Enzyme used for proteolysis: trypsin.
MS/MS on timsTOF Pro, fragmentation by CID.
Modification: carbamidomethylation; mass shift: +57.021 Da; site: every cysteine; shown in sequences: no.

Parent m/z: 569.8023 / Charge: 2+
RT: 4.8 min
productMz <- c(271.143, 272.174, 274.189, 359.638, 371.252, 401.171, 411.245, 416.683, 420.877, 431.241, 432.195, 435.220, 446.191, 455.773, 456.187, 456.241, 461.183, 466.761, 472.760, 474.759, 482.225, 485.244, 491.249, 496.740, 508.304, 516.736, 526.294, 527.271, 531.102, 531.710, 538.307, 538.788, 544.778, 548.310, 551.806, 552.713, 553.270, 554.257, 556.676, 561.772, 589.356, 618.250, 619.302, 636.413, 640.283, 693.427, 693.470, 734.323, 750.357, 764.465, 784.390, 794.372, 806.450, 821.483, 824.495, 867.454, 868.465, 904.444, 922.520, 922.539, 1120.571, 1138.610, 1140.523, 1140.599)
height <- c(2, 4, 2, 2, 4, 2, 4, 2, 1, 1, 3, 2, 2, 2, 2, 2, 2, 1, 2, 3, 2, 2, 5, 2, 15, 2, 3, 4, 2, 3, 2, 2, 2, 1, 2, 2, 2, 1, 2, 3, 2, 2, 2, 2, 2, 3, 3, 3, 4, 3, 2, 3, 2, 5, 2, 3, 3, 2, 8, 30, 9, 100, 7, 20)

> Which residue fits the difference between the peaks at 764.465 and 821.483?
Subtraction gives 57.018, which matches the residue mass of glycine (G) (57.021).

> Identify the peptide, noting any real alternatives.
SETGAGKHVPR
Match probability: 99%
Runners-up: none

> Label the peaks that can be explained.
  272.174 y2+
  411.245 y8++
  446.191 b5+
  508.304 y4+
  526.294 y10++
  636.413 y5+
  693.427 y6+
  750.357 b8-H2O+
  764.465 y7+
  821.483 y8+
  867.454 b9+
  922.520 y9+
  1138.610 p+

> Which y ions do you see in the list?
y2, y4, y5, y6, y7, y8, y9 and y10.